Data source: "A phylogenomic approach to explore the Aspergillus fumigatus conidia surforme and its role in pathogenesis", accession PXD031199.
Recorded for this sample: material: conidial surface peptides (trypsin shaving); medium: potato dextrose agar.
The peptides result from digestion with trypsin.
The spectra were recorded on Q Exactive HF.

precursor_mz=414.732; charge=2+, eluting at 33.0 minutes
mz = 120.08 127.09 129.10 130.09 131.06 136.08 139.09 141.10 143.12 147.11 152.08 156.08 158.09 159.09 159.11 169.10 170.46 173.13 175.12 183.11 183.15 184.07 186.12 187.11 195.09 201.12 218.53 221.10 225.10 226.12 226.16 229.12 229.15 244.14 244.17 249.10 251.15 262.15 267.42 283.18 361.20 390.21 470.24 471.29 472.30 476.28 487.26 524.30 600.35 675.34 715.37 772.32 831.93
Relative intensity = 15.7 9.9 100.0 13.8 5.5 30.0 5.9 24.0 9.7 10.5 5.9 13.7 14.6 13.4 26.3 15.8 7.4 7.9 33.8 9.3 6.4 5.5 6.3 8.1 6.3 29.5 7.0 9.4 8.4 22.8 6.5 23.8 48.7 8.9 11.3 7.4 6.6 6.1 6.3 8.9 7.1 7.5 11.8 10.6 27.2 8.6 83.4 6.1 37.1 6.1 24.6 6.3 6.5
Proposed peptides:
#1 IDLPQSR: 0.99
Mods: none
Chemical formula: C35H61N11O12
Calculated monoisotopic mass: 827.4501 Da
Protein match: Alpha-1,2-mannosidase, putative subfamily (AFUA_6G13760, Q4WLF0)
Neutral mass: 827.449 Da
Stretches of unproven order: none
Ion assignments:
- 487.26: y_4
- 600.35: y_5
- 175.12: y_1
- 201.12: a_2
- 715.37: y_6
- 229.12: b_2
- 158.09: y_1-NH3
- 470.24: y_4-NH3
- 244.14: y_4 2+
- 390.21: y_3
- 262.15: y_2